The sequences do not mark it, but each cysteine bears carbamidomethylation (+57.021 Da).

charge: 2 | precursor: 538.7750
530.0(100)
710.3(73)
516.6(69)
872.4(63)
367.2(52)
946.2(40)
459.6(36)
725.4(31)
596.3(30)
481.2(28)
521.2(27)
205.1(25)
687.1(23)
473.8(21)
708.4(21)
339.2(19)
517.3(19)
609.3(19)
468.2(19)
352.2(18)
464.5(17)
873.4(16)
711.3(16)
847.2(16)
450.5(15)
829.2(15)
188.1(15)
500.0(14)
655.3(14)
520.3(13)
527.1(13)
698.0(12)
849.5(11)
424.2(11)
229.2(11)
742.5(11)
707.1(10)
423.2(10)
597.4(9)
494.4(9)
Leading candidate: LGPVTQEFW, very strong
Modified residues: none
Precursor error: +1.5 ppm
Measured neutral mass: 1075.535 Da
Order not shown by the fragments: L1-V4
Annotation: y1-NH3 188.1 | y1 205.1 | y2 352.2 | b4 367.2 | b5 468.2 | y3 481.2 | precursor-H2O++ 530.0 | b6 596.3 | b6 isotope 597.4 | y4 609.3 | b7-NH3 708.4 | y5 710.3 | y5 isotope 711.3 | b7 725.4 | b8 872.4 | b8 isotope 873.4

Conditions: Source species: Homo sapiens. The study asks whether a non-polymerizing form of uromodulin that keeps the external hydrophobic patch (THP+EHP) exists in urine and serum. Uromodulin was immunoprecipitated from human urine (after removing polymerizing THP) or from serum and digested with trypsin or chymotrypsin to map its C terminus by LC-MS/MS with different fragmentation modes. Protease for the digest: chymotrypsin. Tandem mass spectra were obtained by CID. Low-resolution MS/MS; allow 0.5 m/z on fragment masses.